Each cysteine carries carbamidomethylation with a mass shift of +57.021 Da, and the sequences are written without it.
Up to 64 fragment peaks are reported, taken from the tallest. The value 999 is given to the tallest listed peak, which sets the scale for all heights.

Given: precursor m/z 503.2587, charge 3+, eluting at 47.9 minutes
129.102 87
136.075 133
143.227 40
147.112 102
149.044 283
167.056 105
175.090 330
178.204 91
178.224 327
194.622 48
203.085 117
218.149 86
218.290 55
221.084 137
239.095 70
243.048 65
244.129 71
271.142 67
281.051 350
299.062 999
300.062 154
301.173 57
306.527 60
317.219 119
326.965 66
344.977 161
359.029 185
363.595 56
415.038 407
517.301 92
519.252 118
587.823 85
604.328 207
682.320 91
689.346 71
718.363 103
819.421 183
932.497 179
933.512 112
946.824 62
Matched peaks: y(1) +K (147.112); y(2) +A (218.149); y(3) +V (317.219); y(5) +AE (517.301); y(6) +S (604.328); y(7) +N (718.363); y(8) +T (819.421); y(9) +L (932.497); y(10)^2 +K[GG] (587.823); b(2) +AM (203.085); b(5) +MK[GG]L (689.346); y(1)-H2O (129.102); a(2) (175.090)
Peptide call: AMMK[GG]LTNSAEVAK, 0.99
Elemental formula: C62H110N18O21S2 | Calculated monoisotopic mass: 1506.7534 Da | Cleavages seen: 10 of 12 | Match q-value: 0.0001 | Observed mass: 1506.754 Da | Stretches of unproven order: A1-M2, A9-E10

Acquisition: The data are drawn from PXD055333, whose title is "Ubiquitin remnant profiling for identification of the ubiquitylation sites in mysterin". The sample comes from Homo sapiens. The study maps ubiquitylation sites in the ubiquitin ligase mysterin by ubiquitin remnant (K-ε-GG) profiling. HEK293T cells transiently expressed FLAG-tagged wild-type mysterin or its RING finger, RZ finger, ATPase, or combined mutants, or an empty mock control, each in duplicate. Sample details: strain: HEK293T; material: cells; genotype: mysterin RING finger and RZ finger mutant (H4014N/H4509A) overexpression; extract: K-ε-GG ubiquitin remnant peptide enrichment. The protein sample was treated with trypsin for digestion. Peptides were fragmented with HCD and the spectra were recorded on Orbitrap Fusion Lumos.